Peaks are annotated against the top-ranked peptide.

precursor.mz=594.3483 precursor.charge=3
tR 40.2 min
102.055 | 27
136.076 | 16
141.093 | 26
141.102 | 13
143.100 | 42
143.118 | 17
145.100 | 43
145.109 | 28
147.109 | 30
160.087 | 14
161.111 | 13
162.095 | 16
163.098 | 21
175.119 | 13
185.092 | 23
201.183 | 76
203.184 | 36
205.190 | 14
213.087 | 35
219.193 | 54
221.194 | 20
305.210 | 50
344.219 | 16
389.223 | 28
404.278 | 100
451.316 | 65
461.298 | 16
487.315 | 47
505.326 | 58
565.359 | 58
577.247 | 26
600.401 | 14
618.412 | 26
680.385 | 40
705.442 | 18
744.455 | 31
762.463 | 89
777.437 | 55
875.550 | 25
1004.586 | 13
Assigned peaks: 451.316 y1+, 565.359 y2+, 680.385 y3+, 777.437 y4+, 389.223 y4++, 404.278 b1+, 505.326 b2+, 618.412 b3+, 705.442 b4+, 762.463 b5+, 875.550 b6+, 1004.586 b7+, 487.315 b2-H2O+, 600.401 b3-H2O+, 744.455 b5-H2O+, 185.092 int. PD-CO, 213.087 int. PD, 102.055 imm E, 305.210 intact tag
Proposed peptide: [+304.2054]-VTISGLEPDNK[+304.2054], confident, 99%
Modifications: an iTRAQ 8-plex tag on the N-terminus and an iTRAQ 8-plex tag on K11
Calculated mass: 1780.0192 Da
Mass error: +2.2 ppm
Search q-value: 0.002
Protein match: Tenascin-X (TNXB, P22105)
Taxon: Homo sapiens
Precursor neutral mass: 1780.023 Da
Order not shown by the fragments: none

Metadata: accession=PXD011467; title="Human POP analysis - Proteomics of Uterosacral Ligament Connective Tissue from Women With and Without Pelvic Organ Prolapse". The material is from Homo sapiens. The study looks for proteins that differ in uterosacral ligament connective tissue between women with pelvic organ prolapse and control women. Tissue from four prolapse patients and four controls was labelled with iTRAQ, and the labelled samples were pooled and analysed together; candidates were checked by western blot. The sample: material: uterosacral ligament connective tissue. Cleavage enzyme: trypsin. MS used: Q Exactive.